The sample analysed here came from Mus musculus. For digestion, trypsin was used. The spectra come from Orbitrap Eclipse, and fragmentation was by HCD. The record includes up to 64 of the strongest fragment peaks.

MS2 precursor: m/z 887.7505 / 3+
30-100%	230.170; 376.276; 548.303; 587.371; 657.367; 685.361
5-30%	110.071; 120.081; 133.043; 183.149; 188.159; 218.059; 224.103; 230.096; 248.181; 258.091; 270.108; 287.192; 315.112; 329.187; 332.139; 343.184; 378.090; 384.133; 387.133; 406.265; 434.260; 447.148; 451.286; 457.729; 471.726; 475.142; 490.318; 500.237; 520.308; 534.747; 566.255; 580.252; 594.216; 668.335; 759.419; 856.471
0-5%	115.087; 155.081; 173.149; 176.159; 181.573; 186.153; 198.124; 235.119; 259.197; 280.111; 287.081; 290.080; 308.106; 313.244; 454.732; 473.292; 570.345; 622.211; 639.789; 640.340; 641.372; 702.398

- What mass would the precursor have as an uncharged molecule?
  In daltons, 2660.230, from (m/z − 1.00728) × 3.

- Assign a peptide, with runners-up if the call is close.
  1) (tmt)-GFNHPC(cam)GC(cam)FC(cam)EPLPGDPNK(tmt)	0.99

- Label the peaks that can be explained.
  587.371  y(3)
230.170  intact tag
548.303  b(3)
685.361  b(4)
657.367  a(4)
376.276  y(1)
270.108  PGD internal
856.471  y(6)
434.260  b(2)
258.091  PC(cam) internal
110.071  imm. H
520.308  a(3)
490.318  y(2)
287.192  b(1)
343.184  b(4)++
315.112  PC(cam)G internal
475.142  PC(cam)GC(cam) internal
230.096  PC(cam)-CO internal
406.265  a(2)
668.335  b(4)-NH3
580.252  b(8)++
378.090  C(cam)GC(cam) internal
471.726  b(6)++
120.081  imm. F
133.043  imm. C(cam)
759.419  y(5)
387.133  C(cam)EP internal
218.059  C(cam)G internal
500.237  b(7)++
473.292  y(2)-NH3
570.345  y(3)-NH3
308.106  C(cam)F internal
290.080  C(cam)E internal
702.398  y(4)
280.111  C(cam)F-CO internal
622.211  PC(cam)GC(cam)F internal
235.119  HP internal
259.197  a(1)
155.081  PG internal

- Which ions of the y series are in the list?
  y1, y2, y3, y4, y5 and y6.